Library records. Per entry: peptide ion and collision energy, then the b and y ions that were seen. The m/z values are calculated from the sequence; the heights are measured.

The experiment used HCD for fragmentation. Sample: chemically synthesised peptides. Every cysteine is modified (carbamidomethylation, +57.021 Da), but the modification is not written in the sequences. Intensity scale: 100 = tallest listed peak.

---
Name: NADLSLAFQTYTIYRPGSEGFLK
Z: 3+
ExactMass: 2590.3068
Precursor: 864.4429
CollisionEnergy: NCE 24
mz: [147.113,186.087,301.114,414.198,501.230,614.314,685.352,765.901,816.425,834.436,880.454,953.989,989.507,1046.049,1089.565,1146.107,1203.621]
y: [10,42,44,11,11,10,6,10,11,8,18,57,100,53,90,37,42]
annotation: ["y1","b2","b3","b4","b5","b6","b7","y13^2","y14^2","y8","y15^2","y16^2","y17^2","y18^2","y19^2","y20^2","y21^2"]

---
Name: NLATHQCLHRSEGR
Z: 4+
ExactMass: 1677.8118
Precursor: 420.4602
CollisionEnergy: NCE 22
mz: [228.134,232.140,299.171,302.662,338.835,371.191,381.521,427.207,427.733,448.215,460.890,483.233,484.569,502.241,507.749,522.264,571.778,640.307,690.831]
y: [6,1,1,1,1,1,1,9,1,1,19,1,100,1,2,16,5,3,1]
annotation: ["b2","y2","b3","y5^2","y8^3","y6^2","y9^3","y10^3","y7^2","y4","y11^3","b12^3","y12^3","b13^3","y8^2","y13^3","y9^2","y10^2","y11^2"]

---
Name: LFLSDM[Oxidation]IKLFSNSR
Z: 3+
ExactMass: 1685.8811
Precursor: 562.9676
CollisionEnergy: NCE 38
mz: [175.119,261.160,376.194,426.240,463.226,482.782,556.300,610.294,613.814,657.330,713.872,723.378,787.406,851.473,964.557,1111.593,1313.652]
y: [8,36,5,8,22,3,10,67,8,24,21,100,8,78,24,1,1]
annotation: ["y1","b2","y3","y7^2","y4","y8^2","y9^2","y5","y10^2","y11^2","y12^2","y6","y13^2","y7","y8","y9","y11"]

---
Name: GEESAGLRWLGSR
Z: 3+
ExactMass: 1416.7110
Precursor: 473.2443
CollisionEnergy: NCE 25
mz: [175.119,187.071,316.114,319.172,387.722,403.146,432.257,444.264,472.775,474.183,508.293,551.809,616.331,618.336]
y: [1,21,3,4,3,1,1,3,24,1,17,54,100,1]
annotation: ["y1","b2","b3","y3","y6^2","b4","y4","y7^2","y8^2","b5","y9^2","y10^2","y11^2","y5"]

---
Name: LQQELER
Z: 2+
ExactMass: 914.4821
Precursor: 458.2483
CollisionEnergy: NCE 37
mz: [175.119,242.150,304.162,370.208,417.246,499.251,546.288,674.347,802.405]
y: [48,19,21,1,32,2,37,100,20]
annotation: ["y1","b2","y2","b3","y3","b4","y4","y5","y6"]

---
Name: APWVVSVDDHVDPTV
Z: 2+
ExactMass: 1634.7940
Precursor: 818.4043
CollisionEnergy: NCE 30
mz: [110.071,169.097,219.134,316.187,355.176,431.214,454.245,553.313,553.767,640.345,660.815,667.341,734.359,782.368,782.886,854.441,897.395,969.468,996.463,1083.495,1106.526,1182.564,1205.595,1281.632,1320.622,1467.711]
y: [4,38,12,63,100,16,71,25,7,8,11,14,5,9,13,3,13,5,17,70,6,85,8,35,30,22]
annotation: ["imm(H)","b2","y2","y3","b3","y4","b4","b5","b10^2","b6","b12^2","y6","y13^2","y7","y14^2","b8","y8","b9","y9","y10","b10","y11","b11","y12","b12","y13"]

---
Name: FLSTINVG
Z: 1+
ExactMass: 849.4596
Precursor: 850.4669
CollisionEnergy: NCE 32
mz: [175.108,261.160,289.151,348.192,402.235,449.239,503.282,562.324,676.366,775.435]
y: [2,100,9,19,6,27,4,8,11,17]
annotation: ["y2","b2","y3","b3","y4","b4","y5","b5","b6","b7"]

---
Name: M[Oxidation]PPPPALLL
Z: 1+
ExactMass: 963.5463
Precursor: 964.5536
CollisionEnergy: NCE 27
mz: [245.095,342.148,439.201,526.360,607.291,623.413,720.465,817.518,833.459]
y: [2,5,2,3,3,20,100,12,6]
annotation: ["b2","b3","b4","y5","b6","y6","y7","y8","b8"]

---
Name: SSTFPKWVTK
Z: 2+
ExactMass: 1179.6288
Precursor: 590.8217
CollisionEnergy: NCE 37
mz: [147.113,175.071,248.160,276.119,331.205,347.229,379.732,423.187,453.266,503.790,520.240,533.308,547.306,648.335,661.403,758.456,834.414,905.524,933.483,1006.572,1034.531,1093.604]
y: [31,21,46,14,1,15,28,1,14,3,1,40,5,1,15,100,10,17,5,7,1,1]
annotation: ["y1","b2","y2","b3","y5^2","y3","y6^2","b4","y7^2","y8^2","b5","y4","y9^2","b6","y5","y6","b7","y7","b8","y8","b9","y9"]

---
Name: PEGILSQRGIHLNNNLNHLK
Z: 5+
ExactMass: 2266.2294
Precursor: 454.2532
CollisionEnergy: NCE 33
mz: [147.113,199.132,227.103,256.153,260.197,284.124,396.888,397.208,397.256,469.756,472.597,510.292,510.611,511.299,526.298,548.625,586.655,594.828,624.350,651.370,708.391,765.413,852.469,938.505,966.512,1051.589]
y: [89,17,78,7,51,53,10,37,49,48,66,30,47,100,25,32,12,92,47,33,39,33,13,8,13,27]
annotation: ["y1","y3^2","b2","y4^2","y2","b3","b11^3","b4","y3","b9^2","b13^3","b5","b14^3","y4","b10^2","b15^3","y15^3","b11^2","y16^3","b12^2","b13^2","b14^2","y7","b9","y8","b10"]

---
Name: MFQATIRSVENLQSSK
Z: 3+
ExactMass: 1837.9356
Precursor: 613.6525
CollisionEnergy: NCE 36
mz: [147.113,234.145,279.116,321.177,407.175,449.235,478.212,579.260,681.373,695.861,716.891,780.921,854.455]
y: [65,51,25,79,14,16,10,11,38,12,100,85,49]
annotation: ["y1","y2","b2","y3","b3","y4","b4","b5","y12^2","b12^2","y13^2","y14^2","y15^2"]

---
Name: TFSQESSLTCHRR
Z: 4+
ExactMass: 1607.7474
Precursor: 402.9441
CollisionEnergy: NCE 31
mz: [175.119,234.643,243.791,249.123,314.658,336.155,365.182,421.724,464.214,465.240,468.279,508.756,573.278,593.257,628.310,637.307]
y: [26,1,1,31,8,6,54,44,2,100,2,76,15,6,2,2]
annotation: ["y1","y3^2","y5^3","b2","y4^2","b3","y5^2","y6^2","b4","y7^2","y3","y8^2","y9^2","b5","y4","y10^2"]